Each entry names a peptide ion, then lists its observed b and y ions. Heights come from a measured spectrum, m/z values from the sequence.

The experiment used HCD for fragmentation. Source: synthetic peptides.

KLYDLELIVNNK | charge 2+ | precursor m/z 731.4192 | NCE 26
m=147.113 i=11 = y1
m=242.186 i=27 = b2
m=261.156 i=25 = y2
m=375.199 i=54 = y3
m=405.250 i=17 = b3
m=438.247 i=1 = b7^2+
m=474.267 i=61 = y4
m=494.789 i=2 = b8^2+
m=520.277 i=36 = b4
m=544.324 i=1 = b9^2+
m=587.351 i=29 = y5
m=601.345 i=1 = b10^2+
m=633.361 i=21 = b5
m=658.366 i=4 = b11^2+
m=667.372 i=2 = y11^2+
m=700.435 i=32 = y6
m=762.403 i=23 = b6
m=829.478 i=38 = y7
m=875.487 i=36 = b7
m=942.562 i=42 = y8
m=988.571 i=55 = b8
m=1057.589 i=38 = y9
m=1087.640 i=40 = b9
m=1201.683 i=14 = b10
m=1220.652 i=100 = y10
m=1315.726 i=7 = b11
m=1333.736 i=48 = y11

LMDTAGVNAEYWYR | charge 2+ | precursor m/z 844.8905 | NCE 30
m=175.119 i=16 = y1
m=245.132 i=20 = b2
m=338.182 i=9 = y2
m=360.159 i=20 = b3
m=461.206 i=6 = b4
m=524.262 i=15 = y3
m=589.265 i=6 = b6
m=687.325 i=24 = y4
m=688.333 i=9 = b7
m=816.367 i=20 = y5
m=887.405 i=24 = y6
m=1001.448 i=75 = y7
m=1002.456 i=23 = b10
m=1100.516 i=19 = y8
m=1157.537 i=100 = y9
m=1228.575 i=39 = y10
m=1329.622 i=20 = y11
m=1444.649 i=34 = y12

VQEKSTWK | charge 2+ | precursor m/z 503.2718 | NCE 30
m=147.113 i=36 = y1
m=228.134 i=51 = b2
m=333.192 i=13 = y2
m=357.177 i=9 = b3
m=389.708 i=2 = y6^2+
m=434.240 i=7 = y3
m=453.738 i=32 = y7^2+
m=485.272 i=6 = b4
m=521.272 i=25 = y4
m=572.304 i=5 = b5
m=649.367 i=25 = y5
m=673.352 i=5 = b6
m=778.409 i=100 = y6
m=859.431 i=8 = b7
m=906.468 i=21 = y7